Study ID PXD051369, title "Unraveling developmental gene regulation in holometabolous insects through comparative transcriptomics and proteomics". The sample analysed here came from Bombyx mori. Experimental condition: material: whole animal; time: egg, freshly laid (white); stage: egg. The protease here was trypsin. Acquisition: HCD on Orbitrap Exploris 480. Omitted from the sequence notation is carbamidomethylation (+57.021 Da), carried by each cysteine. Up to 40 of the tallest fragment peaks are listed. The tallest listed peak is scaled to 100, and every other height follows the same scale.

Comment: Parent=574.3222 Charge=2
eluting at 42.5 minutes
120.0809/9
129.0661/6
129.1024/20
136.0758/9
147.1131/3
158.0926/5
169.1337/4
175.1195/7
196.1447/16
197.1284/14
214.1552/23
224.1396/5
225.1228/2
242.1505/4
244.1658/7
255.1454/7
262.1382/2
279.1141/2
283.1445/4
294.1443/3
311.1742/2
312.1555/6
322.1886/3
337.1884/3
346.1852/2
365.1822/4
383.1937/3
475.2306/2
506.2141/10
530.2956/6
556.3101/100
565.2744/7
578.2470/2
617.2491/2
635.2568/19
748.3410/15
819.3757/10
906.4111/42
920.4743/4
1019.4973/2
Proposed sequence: VKYGEEVVPK (0.90)
Chemical formula: C53H86N12O16
Precursor mass error: +1.2 ppm
Protein's organism: Bombyx mori
Precursor neutral mass: 1146.630 Da
Stretches of unproven order: V1-K2, Y3-V8
Peak identities: 129.1024 [y1-H2O], 136.0758 [imm. Y], 244.1658 [y2], 920.4743 [y8], 147.1131 [y1]
Looks chimeric with: QISALECNGR/2 at m/z 574.28, with 175.1195 [y1], 242.1505 [b2], 346.1852 [y3], 506.2141 [y4], 635.2568 [y5], 748.3410 [y6], 819.3757 [y7], 906.4111 [y8], 1019.4973 [y9]